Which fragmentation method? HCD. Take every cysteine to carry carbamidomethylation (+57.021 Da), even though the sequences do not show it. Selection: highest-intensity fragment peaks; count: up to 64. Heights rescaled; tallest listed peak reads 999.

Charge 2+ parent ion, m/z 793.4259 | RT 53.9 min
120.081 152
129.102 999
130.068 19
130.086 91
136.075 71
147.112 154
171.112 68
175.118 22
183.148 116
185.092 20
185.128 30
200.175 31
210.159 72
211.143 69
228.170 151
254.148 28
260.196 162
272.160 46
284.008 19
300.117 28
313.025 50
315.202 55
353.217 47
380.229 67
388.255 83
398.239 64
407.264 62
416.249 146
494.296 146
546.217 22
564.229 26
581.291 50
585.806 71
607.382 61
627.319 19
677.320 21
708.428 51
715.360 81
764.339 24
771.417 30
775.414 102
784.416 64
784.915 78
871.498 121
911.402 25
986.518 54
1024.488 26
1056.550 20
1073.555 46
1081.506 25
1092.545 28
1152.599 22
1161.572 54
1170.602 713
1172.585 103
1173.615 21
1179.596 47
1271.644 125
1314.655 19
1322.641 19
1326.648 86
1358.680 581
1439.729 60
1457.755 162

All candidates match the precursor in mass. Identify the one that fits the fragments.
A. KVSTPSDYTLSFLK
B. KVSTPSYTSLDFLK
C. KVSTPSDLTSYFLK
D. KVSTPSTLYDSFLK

Which one? A, KVSTPSDYTLSFLK. Matches among the b and y ions: 22 for A, 16 for B, 18 for C and 18 for D.

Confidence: confident
Identified fragments: 147.112 y1, 260.196 y2, 407.264 y3, 494.296 y4, 607.382 y5, 708.428 y6, 871.498 y7, 986.518 y8, 1073.555 y9, 1170.602 y10, 585.806 y10^2+, 1271.644 y11, 1358.680 y12, 1457.755 y13, 228.170 b2, 315.202 b3, 416.249 b4, 715.360 b7, 1092.545 b10, 1179.596 b11, 1326.648 b12, 1439.729 b13, 129.102 y1-18, 130.086 y1-17, 1152.599 y10-18, 627.319 y11-18^2+, 210.159 b2-18, 211.143 b2-17, 398.239 b4-18, 1161.572 b11-18, 581.291 b11-18^2+, 200.175 a2, 388.255 a4, 784.416 precursor-18^2+, 784.915 precursor-17^2+, 185.092 internal-PS, 300.117 internal-PSD, 564.229 internal-PSDYT, 120.081 F immonium, 136.075 Y immonium